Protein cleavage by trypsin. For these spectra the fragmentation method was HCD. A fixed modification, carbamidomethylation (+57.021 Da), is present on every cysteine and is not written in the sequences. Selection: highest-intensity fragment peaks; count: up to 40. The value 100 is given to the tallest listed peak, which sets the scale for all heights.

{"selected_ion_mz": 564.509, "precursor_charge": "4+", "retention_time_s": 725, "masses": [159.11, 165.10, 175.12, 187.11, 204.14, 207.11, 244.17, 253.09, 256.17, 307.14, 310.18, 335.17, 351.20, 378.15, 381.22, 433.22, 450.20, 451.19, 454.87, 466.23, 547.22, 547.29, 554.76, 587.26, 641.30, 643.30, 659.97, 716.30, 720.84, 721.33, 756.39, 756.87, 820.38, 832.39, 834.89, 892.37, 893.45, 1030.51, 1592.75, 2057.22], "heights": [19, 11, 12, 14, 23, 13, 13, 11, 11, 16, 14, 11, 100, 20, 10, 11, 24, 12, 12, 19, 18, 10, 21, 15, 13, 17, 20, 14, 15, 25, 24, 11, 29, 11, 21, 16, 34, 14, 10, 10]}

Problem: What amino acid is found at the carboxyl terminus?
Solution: That is lysine (K).

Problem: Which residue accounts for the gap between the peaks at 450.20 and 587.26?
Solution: That is a gap of 137.06, so it matches histidine (H) (residue mass 137.06).

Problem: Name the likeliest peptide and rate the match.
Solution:
- LRDEELHHHDTGVEHDGMK [90%]

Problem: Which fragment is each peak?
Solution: [(335.17, "y3+"), (450.20, "y4+"), (454.87, "y12+++"), (587.26, "y5+"), (643.30, "b5+"), (659.97, "b17+++"), (716.30, "y6+"), (720.84, "b12++"), (721.33, "b12++ isotope"), (756.39, "b6+"), (834.89, "b14++"), (893.45, "b7+"), (1030.51, "b8+")]

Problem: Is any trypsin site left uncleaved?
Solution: missed=1; after R2.

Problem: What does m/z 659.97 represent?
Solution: The signal at m/z 659.97 is annotated b17+++: the first 17 residues (LRDEELHHHDTGVEHDG), charge 3+.

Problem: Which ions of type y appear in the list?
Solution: y3, y4, y5, y6 and y12.